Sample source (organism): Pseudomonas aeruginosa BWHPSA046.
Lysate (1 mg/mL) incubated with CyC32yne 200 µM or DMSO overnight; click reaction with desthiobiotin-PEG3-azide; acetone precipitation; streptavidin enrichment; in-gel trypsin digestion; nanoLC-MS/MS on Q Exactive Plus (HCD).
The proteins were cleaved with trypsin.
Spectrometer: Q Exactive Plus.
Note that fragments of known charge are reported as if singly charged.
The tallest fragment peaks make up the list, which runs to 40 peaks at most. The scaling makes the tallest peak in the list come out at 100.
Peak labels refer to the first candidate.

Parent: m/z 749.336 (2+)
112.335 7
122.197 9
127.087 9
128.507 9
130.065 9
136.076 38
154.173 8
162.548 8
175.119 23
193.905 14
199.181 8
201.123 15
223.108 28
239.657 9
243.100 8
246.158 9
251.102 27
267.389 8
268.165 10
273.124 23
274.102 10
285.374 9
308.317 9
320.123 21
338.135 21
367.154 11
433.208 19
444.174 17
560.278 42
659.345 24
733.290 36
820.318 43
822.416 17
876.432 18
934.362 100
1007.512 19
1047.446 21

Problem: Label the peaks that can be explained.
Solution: 136.076 -> imm(Y); 175.119 -> y1; 201.123 -> internal SL; 223.108 -> a2; 251.102 -> b2; 320.123 -> b3-H2O; 338.135 -> b3; 367.154 -> y6++; 433.208 -> b4-H2O; 733.290 -> y6; 820.318 -> y7; 934.362 -> y8; 1047.446 -> y9

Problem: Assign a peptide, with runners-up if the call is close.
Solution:
1. SYSLLNSPEDC[Carbamidomethyl]GR, probability 99%